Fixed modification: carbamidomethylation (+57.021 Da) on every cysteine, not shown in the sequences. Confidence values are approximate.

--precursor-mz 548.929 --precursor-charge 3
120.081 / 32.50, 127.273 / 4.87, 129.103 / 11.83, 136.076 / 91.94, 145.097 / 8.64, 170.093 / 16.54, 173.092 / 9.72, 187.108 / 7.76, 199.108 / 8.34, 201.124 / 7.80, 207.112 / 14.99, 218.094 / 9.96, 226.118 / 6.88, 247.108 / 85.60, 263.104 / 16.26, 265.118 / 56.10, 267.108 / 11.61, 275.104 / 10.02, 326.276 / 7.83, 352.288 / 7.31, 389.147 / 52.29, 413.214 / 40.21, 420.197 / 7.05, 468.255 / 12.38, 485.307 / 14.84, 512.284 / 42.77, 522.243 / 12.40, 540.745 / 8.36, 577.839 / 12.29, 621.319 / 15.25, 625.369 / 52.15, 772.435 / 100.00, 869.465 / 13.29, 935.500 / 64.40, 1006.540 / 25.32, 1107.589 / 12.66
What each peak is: 413.214 y3 +HEK; 207.112 y3++; 512.284 y4 +V; 625.369 y5 +L; 772.435 y6 +F; 935.500 y7 +Y; 468.255 y7++; 1006.540 y8 +A; 1107.589 y9 +T; 129.103 y1-H2O; 275.104 b2-H2O; 389.147 b3-H2O; 265.118 a2; 145.097 int(TA-CO); 173.092 int(TA); 267.108 int(HE); 120.081 immonium F; 136.076 immonium Y
Plausible peptides:
  EYNMTAYFLVHEK (0.99)
Modifications: none | Stretches of unproven order: E1-M4, H11-K13

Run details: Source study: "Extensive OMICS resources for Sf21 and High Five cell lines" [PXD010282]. The study's record names Spodoptera frugiperda and Trichoplusia ni. Conditions of this sample: strain: High Five; material: cells; extract: tryptic peptides, high pH reversed-phase prefractionated; method: MaxQuant Andromeda peak list, HCD FTMS. The peptides come from proteins digested with trypsin. Charge deconvolution was applied to those fragments whose charge was readable.